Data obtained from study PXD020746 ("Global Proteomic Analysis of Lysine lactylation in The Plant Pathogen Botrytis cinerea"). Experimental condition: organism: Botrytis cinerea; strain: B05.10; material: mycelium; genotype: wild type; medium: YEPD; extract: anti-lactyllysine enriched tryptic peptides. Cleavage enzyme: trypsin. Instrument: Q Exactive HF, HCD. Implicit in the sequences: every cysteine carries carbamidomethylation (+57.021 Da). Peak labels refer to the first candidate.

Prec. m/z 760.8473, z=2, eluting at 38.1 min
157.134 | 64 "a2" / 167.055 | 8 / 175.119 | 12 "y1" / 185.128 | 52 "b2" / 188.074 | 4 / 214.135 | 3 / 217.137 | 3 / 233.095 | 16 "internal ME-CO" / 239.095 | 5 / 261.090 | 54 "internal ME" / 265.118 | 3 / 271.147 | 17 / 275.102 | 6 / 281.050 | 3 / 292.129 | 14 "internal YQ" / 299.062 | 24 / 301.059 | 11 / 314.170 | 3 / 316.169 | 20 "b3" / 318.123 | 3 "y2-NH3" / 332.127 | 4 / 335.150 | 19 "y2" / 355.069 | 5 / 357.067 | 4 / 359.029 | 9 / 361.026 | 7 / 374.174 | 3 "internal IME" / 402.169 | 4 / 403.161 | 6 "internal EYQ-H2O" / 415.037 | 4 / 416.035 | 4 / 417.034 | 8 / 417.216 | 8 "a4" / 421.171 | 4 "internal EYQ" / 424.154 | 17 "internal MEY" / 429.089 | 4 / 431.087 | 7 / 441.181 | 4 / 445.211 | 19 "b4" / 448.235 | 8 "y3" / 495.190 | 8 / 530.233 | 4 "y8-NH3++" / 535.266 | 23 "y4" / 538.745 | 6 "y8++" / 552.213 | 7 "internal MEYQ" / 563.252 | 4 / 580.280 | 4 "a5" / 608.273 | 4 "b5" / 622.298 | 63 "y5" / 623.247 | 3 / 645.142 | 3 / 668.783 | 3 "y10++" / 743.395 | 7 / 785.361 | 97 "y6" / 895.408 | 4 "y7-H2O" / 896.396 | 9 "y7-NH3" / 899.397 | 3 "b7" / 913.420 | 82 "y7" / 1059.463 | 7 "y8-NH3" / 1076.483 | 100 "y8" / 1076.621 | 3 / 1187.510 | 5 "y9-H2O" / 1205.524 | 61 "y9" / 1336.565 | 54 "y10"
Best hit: AIMEYQYSSICR 99%
PTMs: only the fixed ones; Molecular formula: C65H101N17O21S2; Matched intensity: 82%; Bond coverage: 10 of 11; Stretches of unproven order: A1-I2